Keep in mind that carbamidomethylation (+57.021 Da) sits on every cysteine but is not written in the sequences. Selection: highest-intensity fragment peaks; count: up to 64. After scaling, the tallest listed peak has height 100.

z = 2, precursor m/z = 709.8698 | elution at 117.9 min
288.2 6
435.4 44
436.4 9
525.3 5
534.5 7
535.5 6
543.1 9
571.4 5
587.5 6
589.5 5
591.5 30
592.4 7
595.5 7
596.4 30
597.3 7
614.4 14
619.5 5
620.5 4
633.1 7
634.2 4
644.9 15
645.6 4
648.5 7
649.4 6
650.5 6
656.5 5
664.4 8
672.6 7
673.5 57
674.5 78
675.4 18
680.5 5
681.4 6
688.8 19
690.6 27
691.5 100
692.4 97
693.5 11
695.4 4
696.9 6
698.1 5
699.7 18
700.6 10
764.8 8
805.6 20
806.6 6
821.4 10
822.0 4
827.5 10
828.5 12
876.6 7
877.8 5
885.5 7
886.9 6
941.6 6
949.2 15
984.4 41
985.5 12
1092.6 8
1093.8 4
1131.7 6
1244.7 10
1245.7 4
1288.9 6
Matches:
* [Formyl]-QAVDTAVDGVFIR: good
PTMs: formylation on the N-terminus | Calculated monoisotopic mass: 1417.7201 Da | Precursor error: +3.5 ppm | Backbone bonds with an ion: 8 of 12 | Organism: Homo sapiens | Stretches of unproven order: Q1-V3, D4-T5, V7-D8
Fragment matches:
ion	m/z
y2+	288.2
y3+	435.4
y3+ M+1	436.4
b5-H2O+	525.3
y4+	534.5
y5+	591.5
y5+ M+1	592.4
b6-H2O+ or y11++	596.4
b6+	614.4
b7-H2O+	695.4
y7+	805.6
y7+ M+1	806.6
b8+	828.5
y8+	876.6
y8+ M+1	877.8
b9+	885.5
b10+	984.4
b10+ M+1	985.5
y10+	1092.6
y10+ M+1	1093.8
b11+	1131.7
b12+	1244.7

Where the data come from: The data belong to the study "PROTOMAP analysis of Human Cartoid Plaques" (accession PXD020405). Sample origin: Homo sapiens. Experimental condition: material: carotid atherosclerotic plaque tissue; clinical group: carotid atherosclerosis; method: SDS-PAGE in-gel tryptic digest, label-free LC-MS/MS; fraction: gel band 1. Protease for the digest: trypsin. How were the ions fragmented? By CID. Low-resolution MS/MS; allow 0.5 m/z on fragment masses.